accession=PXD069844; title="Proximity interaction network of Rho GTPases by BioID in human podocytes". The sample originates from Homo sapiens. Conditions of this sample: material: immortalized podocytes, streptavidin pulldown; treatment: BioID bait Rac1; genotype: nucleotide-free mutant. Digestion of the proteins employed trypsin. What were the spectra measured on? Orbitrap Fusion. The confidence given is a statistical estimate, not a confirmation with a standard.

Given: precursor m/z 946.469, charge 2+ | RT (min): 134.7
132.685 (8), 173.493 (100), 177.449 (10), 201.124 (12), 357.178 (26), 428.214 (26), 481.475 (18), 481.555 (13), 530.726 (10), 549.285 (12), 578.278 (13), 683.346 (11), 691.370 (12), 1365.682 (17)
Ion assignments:
- a2, 201.124
- b3, 357.178
- b4, 428.214
- y5, 578.278
- y6, 691.370
- y12, 1365.682
Sequences that fit:
- DIQAVMEETAILSTENK | 90%
Chemical formula: C79H134N20O31S
Calculated mass: 1890.9245 Da
Bonds covered: 5 of 16
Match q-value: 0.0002
Protein: Nostrin (NOSTRIN, Q8IVI9)
Position in protein: 260-276
Organism: Homo sapiens
Observed mass: 1890.923 Da
Order not shown by the fragments: D1-Q3, M6-I11, S13-K17